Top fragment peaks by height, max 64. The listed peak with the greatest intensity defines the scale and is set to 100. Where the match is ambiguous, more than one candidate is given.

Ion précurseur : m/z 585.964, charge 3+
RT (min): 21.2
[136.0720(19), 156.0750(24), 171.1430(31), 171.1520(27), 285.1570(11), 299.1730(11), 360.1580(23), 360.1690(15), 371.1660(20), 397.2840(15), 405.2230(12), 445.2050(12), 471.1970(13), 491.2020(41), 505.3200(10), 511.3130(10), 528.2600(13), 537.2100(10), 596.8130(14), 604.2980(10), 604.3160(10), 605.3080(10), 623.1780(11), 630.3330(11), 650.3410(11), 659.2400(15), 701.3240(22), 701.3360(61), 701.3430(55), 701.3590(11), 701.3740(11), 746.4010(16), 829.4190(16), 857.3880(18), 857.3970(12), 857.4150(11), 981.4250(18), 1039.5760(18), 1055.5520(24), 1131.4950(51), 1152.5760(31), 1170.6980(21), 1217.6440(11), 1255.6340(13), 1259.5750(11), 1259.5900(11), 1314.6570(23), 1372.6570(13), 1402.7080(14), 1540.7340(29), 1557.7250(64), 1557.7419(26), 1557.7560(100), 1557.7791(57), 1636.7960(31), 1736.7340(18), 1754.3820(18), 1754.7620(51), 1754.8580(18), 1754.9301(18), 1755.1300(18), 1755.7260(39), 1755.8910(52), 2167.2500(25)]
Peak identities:
m/z 156.08: y_1
m/z 360.17: y_3
m/z 491.20: y_4
m/z 604.30: y_5
m/z 701.34: y_6
m/z 1131.50: y_10
m/z 1259.58: y_11
m/z 1372.66: y_12
m/z 1557.74: y_14
m/z 1055.55: b_10
m/z 1152.58: b_11
m/z 1540.73: y_14-NH3
m/z 171.15: a_2
m/z 285.16: internal VGQ
m/z 299.17: internal GQL
Putative IDs:
  VVGQLKADEDPIMGFH	99%
Modifications: none
Formula: C78H122N20O24S
Theoretical neutral mass: 1754.8662 Da
Explained intensity: 26%
Bonds covered: 9 of 15
Protein match: Nuclear transport factor 2 (NUTF2, P61970)

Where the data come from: The sample under study is from Homo sapiens. Sample conditions: run type: fraction series; material: HLA-homozygous B lymphoblastoid cells; medium: RPMI with 15% fetal bovine serum and sodium pyruvate; extract: HLA-DQ-bound peptides (SPVL3 antibody affinity eluate); fraction: RP-HPLC fraction 21. Protease digestion: not performed. Spectra from TripleTOF 5600.